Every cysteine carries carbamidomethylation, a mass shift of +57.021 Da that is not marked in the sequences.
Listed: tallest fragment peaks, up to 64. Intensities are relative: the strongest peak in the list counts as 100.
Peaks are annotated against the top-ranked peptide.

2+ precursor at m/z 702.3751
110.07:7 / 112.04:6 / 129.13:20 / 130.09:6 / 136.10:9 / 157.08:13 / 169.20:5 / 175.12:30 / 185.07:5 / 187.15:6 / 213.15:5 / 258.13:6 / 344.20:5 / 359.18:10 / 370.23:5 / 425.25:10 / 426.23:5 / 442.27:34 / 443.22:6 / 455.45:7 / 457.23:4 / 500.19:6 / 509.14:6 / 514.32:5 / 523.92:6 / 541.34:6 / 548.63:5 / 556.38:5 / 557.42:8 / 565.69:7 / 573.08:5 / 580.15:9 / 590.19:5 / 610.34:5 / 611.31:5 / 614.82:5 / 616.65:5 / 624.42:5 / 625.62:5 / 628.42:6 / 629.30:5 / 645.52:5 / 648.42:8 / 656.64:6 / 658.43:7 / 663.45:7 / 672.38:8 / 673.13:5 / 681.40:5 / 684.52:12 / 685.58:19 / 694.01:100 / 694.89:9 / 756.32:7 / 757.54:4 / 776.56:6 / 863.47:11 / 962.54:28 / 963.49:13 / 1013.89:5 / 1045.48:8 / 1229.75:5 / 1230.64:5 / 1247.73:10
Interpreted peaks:
442.27 b4
175.12 y1
962.54 y8
129.13 a1
963.49 y8 isotope
157.08 y1-H2O
863.47 y7
359.18 y3
1247.73 y11
425.25 b4-NH3
580.15 b10++
648.42 y5
1045.48 b9
756.32 b7
541.34 b5
443.22 b4 isotope
628.42 b6
776.56 y6
611.31 b6-NH3
624.42 y11++
610.34 b6-H2O
Rank 1: RGLDVSKCEIAR (confident, 99%)
PTMs: only the fixed ones; Mass error: +0.4 ppm; Matched intensity: 41%; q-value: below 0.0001; Measured neutral mass: 1402.736 Da

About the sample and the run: The analysed material came from Mus musculus. Digestion protease: trypsin. Expect fragment mass errors of up to 0.5 m/z.